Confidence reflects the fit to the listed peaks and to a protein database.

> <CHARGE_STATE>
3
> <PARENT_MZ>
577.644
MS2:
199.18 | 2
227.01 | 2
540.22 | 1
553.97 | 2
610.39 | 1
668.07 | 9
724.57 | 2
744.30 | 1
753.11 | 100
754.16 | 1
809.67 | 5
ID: IIGIDLNANRFEEAR (fairly confident)
Chemical formula: C75H123N23O24 | Monoisotopic mass: 1729.9111 Da | Intensity explained: 94% | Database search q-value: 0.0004 | Order not shown by the fragments: D5-R15
Fragment annotation: {"753.11": "y13 2+", "668.07": "y11 2+", "809.67": "y14 2+", "724.57": "y12 2+", "227.01": "b2"}

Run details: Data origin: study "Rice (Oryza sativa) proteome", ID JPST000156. This sample is of Oryza sativa origin. The sample: material: undifferentiated cultured cells; extract: tryptic digest. For digestion, trypsin was used. Mass spectrometer used: LTQ Orbitrap. Fragments were measured at unit resolution, so match them within 0.5 m/z.